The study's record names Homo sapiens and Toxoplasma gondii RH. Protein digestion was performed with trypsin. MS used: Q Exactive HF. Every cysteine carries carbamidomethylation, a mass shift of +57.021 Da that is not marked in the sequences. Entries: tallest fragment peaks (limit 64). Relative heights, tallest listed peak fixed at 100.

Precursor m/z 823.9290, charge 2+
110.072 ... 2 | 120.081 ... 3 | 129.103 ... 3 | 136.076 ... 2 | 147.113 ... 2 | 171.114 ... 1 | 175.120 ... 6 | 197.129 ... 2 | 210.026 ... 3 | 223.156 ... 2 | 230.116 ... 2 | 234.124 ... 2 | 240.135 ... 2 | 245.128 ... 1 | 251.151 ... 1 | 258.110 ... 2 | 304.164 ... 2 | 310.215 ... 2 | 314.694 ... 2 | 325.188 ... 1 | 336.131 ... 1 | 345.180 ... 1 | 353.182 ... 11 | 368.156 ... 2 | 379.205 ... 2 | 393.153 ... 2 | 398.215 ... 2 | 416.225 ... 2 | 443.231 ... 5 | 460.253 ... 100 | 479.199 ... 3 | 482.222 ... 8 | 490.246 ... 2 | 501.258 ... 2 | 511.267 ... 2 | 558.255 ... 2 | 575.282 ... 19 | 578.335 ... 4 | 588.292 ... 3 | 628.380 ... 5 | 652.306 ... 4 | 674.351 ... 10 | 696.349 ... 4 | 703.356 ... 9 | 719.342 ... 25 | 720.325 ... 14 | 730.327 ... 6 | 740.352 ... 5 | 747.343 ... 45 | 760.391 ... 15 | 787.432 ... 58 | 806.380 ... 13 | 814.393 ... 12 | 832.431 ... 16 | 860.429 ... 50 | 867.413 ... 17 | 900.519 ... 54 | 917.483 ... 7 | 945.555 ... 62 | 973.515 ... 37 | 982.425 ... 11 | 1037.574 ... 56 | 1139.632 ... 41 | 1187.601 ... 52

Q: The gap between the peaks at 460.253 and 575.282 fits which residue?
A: Difference 115.029, in line with aspartate (D) (residue mass 115.027).

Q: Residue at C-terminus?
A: Arginine, symbol R.

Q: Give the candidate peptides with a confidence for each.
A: [-17.0265]-QIQEQHLLVDPTSR
Confidence in the match: 0.99
Other candidates: none close

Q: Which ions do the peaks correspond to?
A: 110.072 is immonium H; 175.120 is y1; 197.129 is a2; 223.156 is HL-CO internal; 230.116 is QE-CO internal; 245.128 is y2-NH3; 251.151 is HL internal; 258.110 is QE internal; 325.188 is a3; 353.182 is b3; 443.231 is y4-NH3; 460.253 is y4; 482.222 is b4; 558.255 is y5-NH3; 575.282 is y5; 674.351 is y6; 703.356 is y12-NH3++; 730.327 is b6-NH3; 747.343 is b6; 787.432 is y7; 832.431 is a7; 860.429 is b7; 900.519 is y8; 973.515 is b8; 1037.574 is y9; 1187.601 is b10

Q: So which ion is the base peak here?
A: What appears at m/z 460.253 is y4, namely the last 4 residues (PTSR), charge 1+.

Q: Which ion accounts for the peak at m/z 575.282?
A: The ion observed at m/z 575.282 is y5. It represents the last 5 residues (DPTSR), charge 1+.

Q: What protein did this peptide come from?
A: 26S proteasome non-ATPase regulatory subunit,putative (BN1205_049350, B9Q0T7, Toxoplasma gondii), residues 106 to 119.